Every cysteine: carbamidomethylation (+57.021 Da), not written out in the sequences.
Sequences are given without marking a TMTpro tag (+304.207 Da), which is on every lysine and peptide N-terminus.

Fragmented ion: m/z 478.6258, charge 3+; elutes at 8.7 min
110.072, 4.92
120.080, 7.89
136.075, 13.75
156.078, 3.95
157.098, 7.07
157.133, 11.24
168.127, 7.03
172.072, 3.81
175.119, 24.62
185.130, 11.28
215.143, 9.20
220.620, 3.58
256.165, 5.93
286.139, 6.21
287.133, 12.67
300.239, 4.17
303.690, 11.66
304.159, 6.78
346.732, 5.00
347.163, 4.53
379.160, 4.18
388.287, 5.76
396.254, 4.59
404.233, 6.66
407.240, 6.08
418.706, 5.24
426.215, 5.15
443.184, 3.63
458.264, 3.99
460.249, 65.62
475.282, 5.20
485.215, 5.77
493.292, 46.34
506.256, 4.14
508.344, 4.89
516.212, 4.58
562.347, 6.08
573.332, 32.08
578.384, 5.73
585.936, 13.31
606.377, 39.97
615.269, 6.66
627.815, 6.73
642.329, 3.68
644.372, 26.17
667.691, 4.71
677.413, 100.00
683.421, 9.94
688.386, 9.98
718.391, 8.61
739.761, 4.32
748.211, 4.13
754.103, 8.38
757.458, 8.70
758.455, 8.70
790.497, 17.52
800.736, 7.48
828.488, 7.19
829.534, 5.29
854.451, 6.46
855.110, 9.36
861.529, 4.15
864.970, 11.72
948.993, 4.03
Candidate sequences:
1. STIALALGVER | 0.99
Formula: C57[13C]7H113N15[15N]2O19
Calculated monoisotopic mass: 1432.8574 Da
Explained intensity: 61%
Cleavages seen: 8 of 10
Measured neutral mass: 1432.856 Da
Order not shown by the fragments: S1-T2, G8-V9
Peak labels: 175.119 -> y1 +R; 304.159 -> y2 +E; 460.249 -> y4 +GV; 573.332 -> y5 +L; 644.372 -> y6 +A; 757.458 -> y7 +L; 828.488 -> y8 +A; 493.292 -> b2 +ST; 606.377 -> b3 +I; 677.413 -> b4 +A; 790.497 -> b5 +L; 861.529 -> b6 +A; 287.133 -> y2-NH3; 475.282 -> b2-H2O; 578.384 -> a3; 157.098 -> internal GV; 157.133 -> internal IA-CO; 185.130 -> internal IA; 256.165 -> internal ALA; 286.139 -> internal GVE

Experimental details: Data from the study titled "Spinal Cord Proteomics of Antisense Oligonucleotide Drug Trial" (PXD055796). Species of origin: Homo sapiens. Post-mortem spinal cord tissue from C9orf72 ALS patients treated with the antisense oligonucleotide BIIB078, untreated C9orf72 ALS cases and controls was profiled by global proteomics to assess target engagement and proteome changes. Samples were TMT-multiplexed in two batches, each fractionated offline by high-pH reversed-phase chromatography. Conditions of this sample: run type: fraction series; material: spinal cord tissue; extract: high-pH reversed-phase peptide fraction; fraction: 05. Proteolysis was carried out with trypsin. Spectra were recorded on Orbitrap Astral using HCD fragmentation.